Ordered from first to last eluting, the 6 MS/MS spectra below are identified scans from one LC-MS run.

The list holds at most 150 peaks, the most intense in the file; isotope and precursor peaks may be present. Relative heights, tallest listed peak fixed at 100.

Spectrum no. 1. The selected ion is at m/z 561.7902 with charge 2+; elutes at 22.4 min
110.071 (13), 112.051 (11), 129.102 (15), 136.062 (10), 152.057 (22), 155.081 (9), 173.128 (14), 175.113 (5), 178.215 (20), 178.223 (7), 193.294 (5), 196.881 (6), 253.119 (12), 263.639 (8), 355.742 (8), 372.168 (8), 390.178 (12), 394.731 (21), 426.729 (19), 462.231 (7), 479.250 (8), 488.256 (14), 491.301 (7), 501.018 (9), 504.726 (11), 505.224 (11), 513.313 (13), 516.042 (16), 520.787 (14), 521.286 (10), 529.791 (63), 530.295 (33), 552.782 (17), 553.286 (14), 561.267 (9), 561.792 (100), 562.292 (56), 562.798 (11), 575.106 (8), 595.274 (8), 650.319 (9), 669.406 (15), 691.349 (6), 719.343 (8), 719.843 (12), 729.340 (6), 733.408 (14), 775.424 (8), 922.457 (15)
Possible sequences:
* SLM[+15.9949]TRKHSF [85%]
* something else [15%]
Precursor mass error: +0.6 ppm | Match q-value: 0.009 | Species: Homo sapiens
Explained peaks:
immonium H: 110.07
a2: 173.13
y2: 253.12
y3-H2O: 372.17
y3: 390.18
b7-H2O++: 426.73
b8++: 479.25
precursor-CH4SO++: 529.79
precursor-CH4SO++ isotope: 530.30
precursor-H2O++: 552.78
precursor-H2O++ isotope: 553.29
precursor++: 561.79
precursor++ isotope: 562.29
precursor++ 2nd isotope: 562.80
b6-CH4SO: 669.41
b6: 733.41
y6: 775.42
y7: 922.46

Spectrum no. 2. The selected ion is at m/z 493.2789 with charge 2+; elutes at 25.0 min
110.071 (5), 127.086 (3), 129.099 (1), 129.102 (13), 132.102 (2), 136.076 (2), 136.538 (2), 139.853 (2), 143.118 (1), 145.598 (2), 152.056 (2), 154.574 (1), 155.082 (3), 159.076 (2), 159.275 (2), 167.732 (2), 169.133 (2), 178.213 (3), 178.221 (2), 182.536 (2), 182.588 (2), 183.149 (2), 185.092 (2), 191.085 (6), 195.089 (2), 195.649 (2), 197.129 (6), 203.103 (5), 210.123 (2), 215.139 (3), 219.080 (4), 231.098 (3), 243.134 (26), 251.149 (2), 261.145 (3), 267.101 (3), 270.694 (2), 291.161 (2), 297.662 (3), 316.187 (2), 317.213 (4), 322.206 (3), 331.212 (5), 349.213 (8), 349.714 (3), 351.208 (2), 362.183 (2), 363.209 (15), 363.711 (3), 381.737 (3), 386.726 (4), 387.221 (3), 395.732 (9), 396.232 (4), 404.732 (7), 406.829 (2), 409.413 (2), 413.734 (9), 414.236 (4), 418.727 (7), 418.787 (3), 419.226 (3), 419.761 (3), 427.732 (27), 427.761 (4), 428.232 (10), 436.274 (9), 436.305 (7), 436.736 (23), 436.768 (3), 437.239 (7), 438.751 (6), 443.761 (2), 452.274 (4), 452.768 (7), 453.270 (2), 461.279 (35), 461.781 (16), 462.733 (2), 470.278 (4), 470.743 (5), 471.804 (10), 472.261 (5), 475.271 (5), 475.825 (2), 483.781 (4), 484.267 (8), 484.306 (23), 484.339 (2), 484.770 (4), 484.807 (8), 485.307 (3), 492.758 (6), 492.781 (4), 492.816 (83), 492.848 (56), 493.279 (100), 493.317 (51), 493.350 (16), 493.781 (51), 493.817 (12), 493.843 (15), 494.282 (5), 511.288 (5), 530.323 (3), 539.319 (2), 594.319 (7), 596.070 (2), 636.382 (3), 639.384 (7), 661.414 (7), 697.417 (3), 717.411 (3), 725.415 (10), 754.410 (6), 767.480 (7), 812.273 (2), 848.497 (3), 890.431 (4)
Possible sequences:
* M[+15.9949]AKKHLEI [95%]
Precursor mass error: +0.6 ppm | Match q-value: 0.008
Explained peaks:
immonium H: 110.07
y1: 132.10
b2-CH4SO: 155.08
a2: 191.09
b2: 219.08
y2-H2O: 243.13
y2: 261.15
b5-H2O++: 297.66
b6++: 363.21
b6++ isotope: 363.71
b7-H2O++: 418.73
b7-H2O++ isotope: 419.23
y7++: 419.76
b7++: 427.73
b7++ isotope: 428.23
precursor-CH4SO++: 461.28
precursor-CH4SO++ isotope: 461.78
b4: 475.27
precursor++: 493.28
precursor++ isotope: 493.78
precursor++ 2nd isotope: 494.28
y4: 511.29
b5-H2O: 594.32
y5: 639.38
b6-CH4SO: 661.41
a6: 697.42
b6: 725.42
y6: 767.48

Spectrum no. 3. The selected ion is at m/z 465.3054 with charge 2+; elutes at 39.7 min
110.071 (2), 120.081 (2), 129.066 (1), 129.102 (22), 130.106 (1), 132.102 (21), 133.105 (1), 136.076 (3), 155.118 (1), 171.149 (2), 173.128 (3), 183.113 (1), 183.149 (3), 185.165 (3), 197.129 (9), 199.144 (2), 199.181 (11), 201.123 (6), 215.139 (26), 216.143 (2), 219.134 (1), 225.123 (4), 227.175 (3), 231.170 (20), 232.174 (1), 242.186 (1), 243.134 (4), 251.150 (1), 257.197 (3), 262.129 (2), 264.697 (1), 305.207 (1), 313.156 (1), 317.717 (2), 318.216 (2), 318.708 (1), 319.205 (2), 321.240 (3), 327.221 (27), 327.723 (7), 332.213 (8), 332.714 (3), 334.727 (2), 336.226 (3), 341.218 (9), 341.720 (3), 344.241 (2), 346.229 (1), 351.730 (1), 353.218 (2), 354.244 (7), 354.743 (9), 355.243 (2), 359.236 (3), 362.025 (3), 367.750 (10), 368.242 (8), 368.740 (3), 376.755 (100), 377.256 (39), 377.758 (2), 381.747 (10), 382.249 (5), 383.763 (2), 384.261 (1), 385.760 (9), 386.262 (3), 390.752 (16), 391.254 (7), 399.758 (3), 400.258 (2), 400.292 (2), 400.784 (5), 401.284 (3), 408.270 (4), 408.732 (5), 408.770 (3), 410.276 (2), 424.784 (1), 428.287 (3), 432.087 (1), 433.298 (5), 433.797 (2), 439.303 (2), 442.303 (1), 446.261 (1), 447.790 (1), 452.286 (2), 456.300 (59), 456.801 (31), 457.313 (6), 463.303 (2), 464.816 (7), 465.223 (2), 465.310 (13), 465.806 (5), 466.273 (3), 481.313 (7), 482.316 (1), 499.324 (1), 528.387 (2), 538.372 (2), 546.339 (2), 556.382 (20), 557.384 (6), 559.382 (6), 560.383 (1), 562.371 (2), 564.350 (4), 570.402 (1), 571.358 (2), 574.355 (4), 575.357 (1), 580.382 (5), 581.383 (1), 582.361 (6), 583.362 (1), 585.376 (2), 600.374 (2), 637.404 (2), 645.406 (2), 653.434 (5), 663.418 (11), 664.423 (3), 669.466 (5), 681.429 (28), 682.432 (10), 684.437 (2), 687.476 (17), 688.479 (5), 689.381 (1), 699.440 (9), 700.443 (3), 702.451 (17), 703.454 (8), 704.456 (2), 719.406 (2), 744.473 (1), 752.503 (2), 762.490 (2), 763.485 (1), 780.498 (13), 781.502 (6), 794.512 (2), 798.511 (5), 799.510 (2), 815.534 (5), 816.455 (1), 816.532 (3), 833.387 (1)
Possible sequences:
* VTKIGVTVL [95%]
Precursor mass error: +0.6 ppm | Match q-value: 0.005 | Species: Homo sapiens
Explained peaks:
y1: 132.10
y1 isotope: 133.11
a2: 173.13
b2-H2O: 183.11
b2: 201.12
y2: 231.17
y2 isotope: 232.17
b7-H2O++: 341.22
b7-H2O++ isotope: 341.72
b8-H2O++: 390.75
b8-H2O++ isotope: 391.25
b8++: 399.76
int(TKIG): 400.26
b4: 442.30
precursor-H2O++: 456.30
precursor-H2O++ isotope: 456.80
b5-H2O: 481.31
b5-H2O isotope: 482.32
b5: 499.32
b6-H2O: 580.38
b6-H2O isotope: 581.38
b7-H2O: 681.43
b7-H2O isotope: 682.43
b7: 699.44
b7 isotope: 700.44
b8-H2O: 780.50
b8-H2O isotope: 781.50
b8: 798.51
b8 isotope: 799.51
Looks chimeric with: IIKKLGGSL/2 at m/z 464.81, with y2 219.13, b2 227.18, y5 446.26, y6 574.36, y7 702.45, y8 815.53

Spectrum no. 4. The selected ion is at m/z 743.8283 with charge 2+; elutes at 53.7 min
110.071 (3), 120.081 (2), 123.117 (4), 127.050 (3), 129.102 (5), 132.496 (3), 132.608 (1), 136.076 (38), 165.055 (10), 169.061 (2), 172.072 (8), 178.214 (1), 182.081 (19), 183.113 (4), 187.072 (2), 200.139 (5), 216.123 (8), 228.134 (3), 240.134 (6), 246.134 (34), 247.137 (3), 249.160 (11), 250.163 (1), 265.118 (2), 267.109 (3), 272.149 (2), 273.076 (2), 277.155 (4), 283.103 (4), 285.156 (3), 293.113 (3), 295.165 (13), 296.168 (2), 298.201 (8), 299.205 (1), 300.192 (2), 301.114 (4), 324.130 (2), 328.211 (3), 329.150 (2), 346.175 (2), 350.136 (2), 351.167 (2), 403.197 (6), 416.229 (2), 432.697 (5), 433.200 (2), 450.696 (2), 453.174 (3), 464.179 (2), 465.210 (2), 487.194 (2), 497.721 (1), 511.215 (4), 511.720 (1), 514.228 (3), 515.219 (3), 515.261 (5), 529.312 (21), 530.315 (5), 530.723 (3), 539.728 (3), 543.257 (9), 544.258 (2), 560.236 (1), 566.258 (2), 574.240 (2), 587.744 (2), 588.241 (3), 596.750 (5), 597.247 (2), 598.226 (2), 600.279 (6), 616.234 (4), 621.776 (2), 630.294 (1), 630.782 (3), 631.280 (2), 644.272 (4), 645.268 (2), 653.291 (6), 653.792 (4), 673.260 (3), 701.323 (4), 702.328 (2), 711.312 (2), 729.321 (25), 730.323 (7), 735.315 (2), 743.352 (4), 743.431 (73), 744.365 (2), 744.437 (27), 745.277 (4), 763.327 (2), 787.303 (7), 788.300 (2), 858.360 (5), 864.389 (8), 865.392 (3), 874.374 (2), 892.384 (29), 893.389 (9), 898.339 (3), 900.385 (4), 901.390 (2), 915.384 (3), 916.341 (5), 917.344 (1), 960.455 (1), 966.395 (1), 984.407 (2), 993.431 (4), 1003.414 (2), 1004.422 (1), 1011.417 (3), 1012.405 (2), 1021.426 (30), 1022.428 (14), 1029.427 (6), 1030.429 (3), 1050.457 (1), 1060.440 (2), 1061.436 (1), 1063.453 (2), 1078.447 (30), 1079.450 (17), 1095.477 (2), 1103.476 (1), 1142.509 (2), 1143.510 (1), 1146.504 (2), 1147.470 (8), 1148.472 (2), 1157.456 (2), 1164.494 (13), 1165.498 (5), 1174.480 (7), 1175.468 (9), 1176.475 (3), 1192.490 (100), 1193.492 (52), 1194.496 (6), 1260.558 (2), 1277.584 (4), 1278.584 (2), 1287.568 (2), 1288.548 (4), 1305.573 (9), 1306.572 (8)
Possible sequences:
* YLEHGEYEGNLY [98%]
Precursor mass error: +0.6 ppm | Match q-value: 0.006
Explained peaks:
immonium H: 110.07
immonium Y: 136.08
int(GE-H2O): 169.06
int(GN): 172.07
y1: 182.08
int(GE): 187.07
int(NL-CO): 200.14
int(NL): 228.13
a2: 249.16
a2 isotope: 250.16
int(EY-CO): 265.12
int(EH): 267.11
b2: 277.16
int(EGN-H2O): 283.10
int(GNL): 285.16
int(EY): 293.11
y2: 295.17
y2 isotope: 296.17
int(EGN): 301.11
int(EHG): 324.13
int(GEY): 350.14
int(EHGE): 453.17
int(YEGN): 464.18
int(HGEY): 487.19
b8++: 511.22
b8++ isotope: 511.72
a4: 515.26
b9-H2O++: 530.72
b9++: 539.73
b4: 543.26
b4 isotope: 544.26
b10-H2O++: 587.74
b10-NH3++: 588.24
b10++: 596.75
b10++ isotope: 597.25
b5: 600.28
b11++: 653.29
b11++ isotope: 653.79
a6: 701.32
a6 isotope: 702.33
b6-H2O: 711.31
b6: 729.32
b6 isotope: 730.32
precursor-NH3++: 735.32
a7: 864.39
a7 isotope: 865.39
b7-H2O: 874.37
b7: 892.38
b7 isotope: 893.39
a8: 993.43
b8-H2O: 1003.41
b8-H2O isotope: 1004.42
b8: 1021.43
b8 isotope: 1022.43
a9: 1050.46
b9-H2O: 1060.44
b9-H2O isotope: 1061.44
y9-H2O: 1063.45
b9: 1078.45
b9 isotope: 1079.45
a10: 1164.49
a10 isotope: 1165.50
b10-H2O: 1174.48
b10-NH3: 1175.47
b10-NH3 isotope: 1176.48
b10: 1192.49
b10 isotope: 1193.49
b10 2nd isotope: 1194.50
a11: 1277.58
a11 isotope: 1278.58
b11-H2O: 1287.57
b11-NH3: 1288.55
b11: 1305.57
b11 isotope: 1306.57

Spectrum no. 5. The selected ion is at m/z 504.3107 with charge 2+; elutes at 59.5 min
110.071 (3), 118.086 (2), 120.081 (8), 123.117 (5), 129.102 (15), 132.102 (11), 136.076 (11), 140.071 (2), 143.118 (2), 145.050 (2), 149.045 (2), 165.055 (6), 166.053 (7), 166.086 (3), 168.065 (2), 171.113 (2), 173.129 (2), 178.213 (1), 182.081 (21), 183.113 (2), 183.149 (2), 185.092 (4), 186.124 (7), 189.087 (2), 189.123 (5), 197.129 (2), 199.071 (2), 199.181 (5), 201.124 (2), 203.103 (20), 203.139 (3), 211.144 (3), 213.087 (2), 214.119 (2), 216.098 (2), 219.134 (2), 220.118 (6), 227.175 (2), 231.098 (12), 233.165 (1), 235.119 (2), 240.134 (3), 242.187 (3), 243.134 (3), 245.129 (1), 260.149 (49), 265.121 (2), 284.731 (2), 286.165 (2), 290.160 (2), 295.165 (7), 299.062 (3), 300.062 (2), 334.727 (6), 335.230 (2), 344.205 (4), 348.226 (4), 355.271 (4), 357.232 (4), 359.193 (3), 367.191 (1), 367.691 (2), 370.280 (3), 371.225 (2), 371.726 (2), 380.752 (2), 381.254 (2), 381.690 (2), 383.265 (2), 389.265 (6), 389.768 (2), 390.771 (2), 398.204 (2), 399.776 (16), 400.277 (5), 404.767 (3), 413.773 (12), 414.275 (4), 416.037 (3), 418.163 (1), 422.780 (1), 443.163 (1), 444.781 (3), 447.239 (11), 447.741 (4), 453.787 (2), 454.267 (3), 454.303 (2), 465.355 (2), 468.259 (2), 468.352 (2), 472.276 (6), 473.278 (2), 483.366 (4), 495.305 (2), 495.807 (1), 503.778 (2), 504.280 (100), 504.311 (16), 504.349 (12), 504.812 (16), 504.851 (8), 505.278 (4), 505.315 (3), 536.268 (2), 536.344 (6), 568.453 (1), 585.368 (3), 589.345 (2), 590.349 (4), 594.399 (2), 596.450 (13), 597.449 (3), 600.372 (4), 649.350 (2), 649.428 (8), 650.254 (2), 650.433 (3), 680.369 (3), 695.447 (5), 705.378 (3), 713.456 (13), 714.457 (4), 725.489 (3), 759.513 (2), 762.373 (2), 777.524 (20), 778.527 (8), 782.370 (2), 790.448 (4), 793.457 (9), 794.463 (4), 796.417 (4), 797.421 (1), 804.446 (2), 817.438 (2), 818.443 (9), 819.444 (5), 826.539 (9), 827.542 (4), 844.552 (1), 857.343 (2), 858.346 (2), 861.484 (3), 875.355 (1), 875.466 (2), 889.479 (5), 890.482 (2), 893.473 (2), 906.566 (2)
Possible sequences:
* TEKLKLLY [95%]
Precursor mass error: +0.6 ppm | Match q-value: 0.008 | Species: Homo sapiens
Explained peaks:
immonium Y: 136.08
y1: 182.08
a2: 203.10
b2-H2O: 213.09
b2: 231.10
y2: 295.17
b6-H2O++: 348.23
int(LKL): 355.27
b6++: 357.23
b3: 359.19
int(KLK): 370.28
y6-NH3++: 380.75
y6-NH3++ isotope: 381.25
y6++: 389.27
y6++ isotope: 389.77
b7-H2O++: 404.77
b7++: 413.77
b7++ isotope: 414.28
y7-H2O++: 444.78
y7++: 453.79
b4-H2O: 454.27
int(LKLL): 468.35
b4: 472.28
b4 isotope: 473.28
int(KLKL): 483.37
precursor-H2O++: 495.31
precursor-H2O++ isotope: 495.81
precursor++: 504.31
precursor++ isotope: 504.81
precursor++ 2nd isotope: 505.32
y4: 536.34
b5: 600.37
y5: 649.43
y5 isotope: 650.43
b6-H2O: 695.45
b6: 713.46
b6 isotope: 714.46
y6: 777.52
y6 isotope: 778.53
b7: 826.54
b7 isotope: 827.54
y7: 906.57

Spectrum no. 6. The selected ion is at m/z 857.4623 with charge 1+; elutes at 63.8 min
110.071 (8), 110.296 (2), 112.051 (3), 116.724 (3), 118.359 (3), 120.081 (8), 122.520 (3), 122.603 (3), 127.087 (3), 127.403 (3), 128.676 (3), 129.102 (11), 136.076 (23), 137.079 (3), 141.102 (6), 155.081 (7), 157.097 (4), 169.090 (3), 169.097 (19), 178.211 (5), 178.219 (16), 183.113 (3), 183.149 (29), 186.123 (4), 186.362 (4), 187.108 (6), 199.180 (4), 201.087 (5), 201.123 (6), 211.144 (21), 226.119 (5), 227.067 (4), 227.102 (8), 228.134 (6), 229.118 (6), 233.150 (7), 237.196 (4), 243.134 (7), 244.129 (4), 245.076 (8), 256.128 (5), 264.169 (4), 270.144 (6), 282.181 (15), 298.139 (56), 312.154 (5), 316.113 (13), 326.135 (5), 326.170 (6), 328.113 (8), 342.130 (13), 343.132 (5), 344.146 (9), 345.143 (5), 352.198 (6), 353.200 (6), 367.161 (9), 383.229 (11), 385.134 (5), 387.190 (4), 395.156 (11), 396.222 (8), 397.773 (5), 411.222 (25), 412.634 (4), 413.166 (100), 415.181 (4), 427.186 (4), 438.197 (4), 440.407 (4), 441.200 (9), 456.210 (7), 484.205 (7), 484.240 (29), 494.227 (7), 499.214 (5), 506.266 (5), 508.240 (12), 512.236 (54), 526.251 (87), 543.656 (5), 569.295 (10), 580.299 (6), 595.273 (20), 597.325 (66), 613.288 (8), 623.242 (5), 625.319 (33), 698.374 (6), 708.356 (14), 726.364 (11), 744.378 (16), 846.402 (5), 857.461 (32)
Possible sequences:
* LPAEDVTL [90%]
Precursor mass error: +1.0 ppm | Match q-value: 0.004 | Species: Homo sapiens
Explained peaks:
a2: 183.15
b2: 211.14
y2: 233.15
b3: 282.18
int(PAE): 298.14
int(AED): 316.11
int(EDV-H2O): 326.14
int(EDV): 344.15
a4: 383.23
b4: 411.22
int(PAED): 413.17
int(AEDV): 415.18
b5-H2O: 508.24
int(PAEDV): 512.24
b5: 526.25
a6: 597.33
b6: 625.32
a7: 698.37
b7-H2O: 708.36
b7: 726.36
y7: 744.38
precursor: 857.46

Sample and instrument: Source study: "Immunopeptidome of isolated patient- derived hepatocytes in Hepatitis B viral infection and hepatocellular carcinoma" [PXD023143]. In terms of species, the sample is from Homo sapiens. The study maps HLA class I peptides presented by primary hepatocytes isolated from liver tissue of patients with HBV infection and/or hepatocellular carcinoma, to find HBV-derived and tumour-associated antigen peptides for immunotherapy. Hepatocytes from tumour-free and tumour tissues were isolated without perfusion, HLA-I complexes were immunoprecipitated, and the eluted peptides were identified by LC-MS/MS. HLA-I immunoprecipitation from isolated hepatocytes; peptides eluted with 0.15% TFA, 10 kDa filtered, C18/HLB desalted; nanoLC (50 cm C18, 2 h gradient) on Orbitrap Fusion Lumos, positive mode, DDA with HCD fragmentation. Recorded for this sample: extract: HLA-I bound peptides (immunoprecipitation). Which protease was used? None; the peptides were measured undigested. The spectra come from Orbitrap Fusion Lumos, and fragmentation was by HCD.